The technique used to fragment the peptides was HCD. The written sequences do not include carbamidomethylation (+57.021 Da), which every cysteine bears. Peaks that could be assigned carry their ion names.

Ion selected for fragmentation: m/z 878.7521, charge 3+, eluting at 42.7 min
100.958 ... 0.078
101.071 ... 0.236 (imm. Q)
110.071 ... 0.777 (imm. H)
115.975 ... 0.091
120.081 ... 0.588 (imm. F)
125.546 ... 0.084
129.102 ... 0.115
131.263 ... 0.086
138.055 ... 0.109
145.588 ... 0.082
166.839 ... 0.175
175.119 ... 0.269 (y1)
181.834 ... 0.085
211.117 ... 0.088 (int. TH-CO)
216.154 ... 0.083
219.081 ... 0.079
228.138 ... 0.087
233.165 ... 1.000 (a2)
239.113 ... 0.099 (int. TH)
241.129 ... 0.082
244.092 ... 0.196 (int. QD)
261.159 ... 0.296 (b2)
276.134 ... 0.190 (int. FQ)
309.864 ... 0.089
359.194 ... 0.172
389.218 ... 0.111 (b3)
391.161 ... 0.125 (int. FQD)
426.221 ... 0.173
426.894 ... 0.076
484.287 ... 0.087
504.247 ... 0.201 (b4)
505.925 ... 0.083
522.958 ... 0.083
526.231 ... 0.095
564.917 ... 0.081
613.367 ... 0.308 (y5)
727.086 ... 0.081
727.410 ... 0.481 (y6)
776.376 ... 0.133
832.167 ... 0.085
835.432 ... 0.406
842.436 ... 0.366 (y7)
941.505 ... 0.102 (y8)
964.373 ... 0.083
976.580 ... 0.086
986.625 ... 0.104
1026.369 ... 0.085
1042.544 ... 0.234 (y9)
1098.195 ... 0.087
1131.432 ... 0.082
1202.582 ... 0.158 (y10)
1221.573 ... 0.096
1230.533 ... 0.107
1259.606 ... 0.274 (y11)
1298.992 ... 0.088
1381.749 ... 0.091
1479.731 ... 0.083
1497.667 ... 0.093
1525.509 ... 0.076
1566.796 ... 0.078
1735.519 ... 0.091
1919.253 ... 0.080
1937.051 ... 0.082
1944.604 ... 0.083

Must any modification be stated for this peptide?
No, none to report.

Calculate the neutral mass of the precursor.
Taking the proton mass 1.00728 off the m/z and then multiplying by 3 gives 2633.234 Da.

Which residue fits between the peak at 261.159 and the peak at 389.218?
Peak-to-peak difference 128.059; matches glutamine (Q), residue mass 128.059.

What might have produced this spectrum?
LFQDYHSFVTHGCTVDNPVLER, probability 99%

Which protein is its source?
RAS guanyl-releasing protein 2 (RASGRP2, Q7LDG7), residues 174 to 195.

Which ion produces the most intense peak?
m/z 233.165 is due to a2, that is, the first 2 residues (LF), charge 1+, minus CO.